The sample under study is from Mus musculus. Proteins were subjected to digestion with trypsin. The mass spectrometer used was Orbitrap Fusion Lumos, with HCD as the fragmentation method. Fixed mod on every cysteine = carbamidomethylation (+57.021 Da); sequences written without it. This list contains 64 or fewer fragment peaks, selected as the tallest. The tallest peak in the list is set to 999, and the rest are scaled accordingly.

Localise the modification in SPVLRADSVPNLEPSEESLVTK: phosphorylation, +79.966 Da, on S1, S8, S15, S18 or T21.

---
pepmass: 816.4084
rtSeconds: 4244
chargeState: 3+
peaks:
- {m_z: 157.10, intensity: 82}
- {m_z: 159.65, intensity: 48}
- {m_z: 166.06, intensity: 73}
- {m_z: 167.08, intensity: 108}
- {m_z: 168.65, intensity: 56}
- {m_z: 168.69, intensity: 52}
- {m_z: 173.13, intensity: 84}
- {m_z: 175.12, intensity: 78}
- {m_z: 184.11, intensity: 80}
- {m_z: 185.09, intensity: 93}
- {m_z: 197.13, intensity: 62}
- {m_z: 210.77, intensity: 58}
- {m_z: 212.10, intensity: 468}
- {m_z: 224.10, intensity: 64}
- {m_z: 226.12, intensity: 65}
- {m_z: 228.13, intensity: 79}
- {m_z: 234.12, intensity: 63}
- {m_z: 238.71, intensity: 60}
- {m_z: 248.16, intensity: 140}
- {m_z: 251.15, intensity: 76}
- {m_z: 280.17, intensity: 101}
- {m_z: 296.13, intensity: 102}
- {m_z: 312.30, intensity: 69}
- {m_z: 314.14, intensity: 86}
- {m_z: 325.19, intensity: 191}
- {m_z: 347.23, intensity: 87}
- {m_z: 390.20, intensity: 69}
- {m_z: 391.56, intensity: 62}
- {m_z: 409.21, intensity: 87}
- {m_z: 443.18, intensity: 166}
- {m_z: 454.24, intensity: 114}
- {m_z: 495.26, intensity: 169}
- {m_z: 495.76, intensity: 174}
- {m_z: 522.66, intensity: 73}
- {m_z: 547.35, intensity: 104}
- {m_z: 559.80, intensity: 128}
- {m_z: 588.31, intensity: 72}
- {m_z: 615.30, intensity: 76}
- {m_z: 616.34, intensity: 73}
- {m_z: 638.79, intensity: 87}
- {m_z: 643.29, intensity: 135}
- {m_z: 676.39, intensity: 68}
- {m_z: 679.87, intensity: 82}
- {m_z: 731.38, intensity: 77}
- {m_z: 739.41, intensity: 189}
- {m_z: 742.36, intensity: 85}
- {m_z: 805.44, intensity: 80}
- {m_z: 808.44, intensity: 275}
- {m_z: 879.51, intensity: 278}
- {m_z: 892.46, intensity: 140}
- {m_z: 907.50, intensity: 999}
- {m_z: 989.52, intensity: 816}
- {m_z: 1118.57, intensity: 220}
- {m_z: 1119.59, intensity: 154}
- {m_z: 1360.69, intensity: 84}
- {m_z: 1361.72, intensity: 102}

Placement on S8 fits b2 at 185.09 and b7 at 739.41; placement on S1 does not. Judged by y9 2+ at 495.26, y9 at 989.52 and y10 at 1118.57, the fit is to S8 and not to S15. Checked against y9 2+ at 495.26, y9 at 989.52 and y10 at 1118.57: S8 fits, no fit for S18. S8 bears the modification, and the peptide is SPVLRADS(ph)VPNLEPSEESLVTK.

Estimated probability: 90%
Competing matches: S(ph)PVLRADSVPNLEPSEESLVTK (10%)
Labelled peaks (top candidate): [(248.16, "y2"), (347.23, "y3"), (547.35, "y5"), (676.39, "y6"), (805.44, "y7"), (892.46, "y8"), (989.52, "y9"), (495.26, "y9 2+"), (1118.57, "y10"), (616.34, "y11 2+"), (185.09, "b2"), (739.41, "b7"), (167.08, "b2-H2O"), (808.44, "b8-H3PO4"), (907.50, "b9-H3PO4"), (559.80, "b11-H3PO4 2+"), (157.10, "a2"), (184.11, "int. PN-CO"), (212.10, "int. PN"), (296.13, "int. EPS-H2O"), (314.14, "int. EPS"), (325.19, "int. PNL"), (443.18, "int. EPSE"), (643.29, "int. PSEESL"), (495.76, "y9 2+ isotope")]